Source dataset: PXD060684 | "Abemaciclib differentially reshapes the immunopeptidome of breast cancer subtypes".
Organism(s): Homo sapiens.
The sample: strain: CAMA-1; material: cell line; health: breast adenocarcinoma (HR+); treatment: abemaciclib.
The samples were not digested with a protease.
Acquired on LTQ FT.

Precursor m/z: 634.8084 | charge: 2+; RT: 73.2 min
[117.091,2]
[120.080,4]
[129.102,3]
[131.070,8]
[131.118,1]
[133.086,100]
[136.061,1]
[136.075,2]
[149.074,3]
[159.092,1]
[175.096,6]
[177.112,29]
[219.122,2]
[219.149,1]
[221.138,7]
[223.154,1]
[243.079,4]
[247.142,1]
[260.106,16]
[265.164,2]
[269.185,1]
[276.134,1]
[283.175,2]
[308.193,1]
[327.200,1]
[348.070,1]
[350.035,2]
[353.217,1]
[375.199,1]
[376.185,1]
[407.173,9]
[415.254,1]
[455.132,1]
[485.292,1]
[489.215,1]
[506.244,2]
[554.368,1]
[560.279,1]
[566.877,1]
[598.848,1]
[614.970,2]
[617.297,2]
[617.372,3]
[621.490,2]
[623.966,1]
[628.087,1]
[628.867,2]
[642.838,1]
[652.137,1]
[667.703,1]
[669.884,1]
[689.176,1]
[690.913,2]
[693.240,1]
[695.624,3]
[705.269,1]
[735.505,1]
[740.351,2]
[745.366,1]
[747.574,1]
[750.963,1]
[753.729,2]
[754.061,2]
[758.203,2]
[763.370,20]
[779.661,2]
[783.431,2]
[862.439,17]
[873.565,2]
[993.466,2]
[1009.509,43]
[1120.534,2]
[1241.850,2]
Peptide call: MQFVEPSRQF
Confidence: probable, 90%
Next best: none
Mods: none
Formula: C57H85N15O16S
Precursor mass error: +0.2 ppm
Explained intensity: 35%
Cleavages seen: 3 of 9
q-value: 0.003
From protein: Protein transport protein Sec61 subunit gamma (SEC61G, P60059)
Labelled peaks: 1009.509 [y8], 763.370 [y6], 862.439 [y7], 260.106 [b2], 407.173 [b3], 120.080 [F immonium], 243.079 [b2-NH3], 1120.534 [y9-NH3], 617.297 [y5-NH3], 506.244 [b4], 376.185 [int FVE], 276.134 [y2-H2O], 745.366 [y6-H2O], 560.279 [y9-H2O(2+)], 489.215 [b4-NH3], 375.199 [int QFV]